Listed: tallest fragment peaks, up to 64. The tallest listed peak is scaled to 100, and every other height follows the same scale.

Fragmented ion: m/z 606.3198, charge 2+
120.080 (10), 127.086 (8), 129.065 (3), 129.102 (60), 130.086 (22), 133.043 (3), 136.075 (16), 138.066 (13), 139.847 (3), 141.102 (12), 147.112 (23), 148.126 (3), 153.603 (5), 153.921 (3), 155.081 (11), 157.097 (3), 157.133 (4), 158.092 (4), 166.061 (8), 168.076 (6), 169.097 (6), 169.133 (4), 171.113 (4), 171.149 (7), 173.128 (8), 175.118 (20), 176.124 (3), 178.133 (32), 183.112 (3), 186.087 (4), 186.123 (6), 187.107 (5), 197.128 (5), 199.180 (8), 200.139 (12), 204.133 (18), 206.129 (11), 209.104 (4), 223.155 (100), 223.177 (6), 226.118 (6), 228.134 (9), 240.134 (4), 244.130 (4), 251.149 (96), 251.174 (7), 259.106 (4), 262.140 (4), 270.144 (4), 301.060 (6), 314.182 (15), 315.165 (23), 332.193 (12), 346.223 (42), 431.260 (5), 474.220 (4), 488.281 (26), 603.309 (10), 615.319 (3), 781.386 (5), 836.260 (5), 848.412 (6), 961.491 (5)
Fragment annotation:
y1	147.112
y2	204.133
y3	332.193
y4	431.260
y5	488.281
y6	603.309
y9	848.412
y10	961.491
b2	251.149
b8	781.386
y1-H2O	129.102
y1-NH3	130.086
y2-H2O	186.123
y2-NH3	187.107
y3-H2O	314.182
y3-NH3	315.165
b3-H2O	346.223
a2	223.155
internal GV	157.097
internal QG-CO	158.092
internal LG	171.113
internal QG	186.087
internal VQ-CO	200.139
internal VQ	228.134
Peptide call: HLLGTSN[Deamidated]GVQGK
Confidence: firm
Alternative assignments: none in contention
Modifications: deamidation on N7
Elemental formula: C51H86N16O18
Calculated mass: 1210.6306 Da
Precursor mass error: -4.6 ppm
Matched intensity: 65%
Cleavages seen: 8 of 11
Measured neutral mass: 1210.625 Da

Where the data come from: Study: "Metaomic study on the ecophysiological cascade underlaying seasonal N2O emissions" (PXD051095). Bead-beating in TEAB/NaDOC/B-PER, TCA precipitation, urea, DTT/IAA, trypsin digestion, HLB SPE; nanoLC C18 150-min gradient on Q Exactive Plus, DDA top10 HCD. Sample conditions: organism: wastewater treatment plant microbial community; extract: total protein, tryptic peptides. The protease here was trypsin. Fragmentation: HCD; instrument: Q Exactive Plus.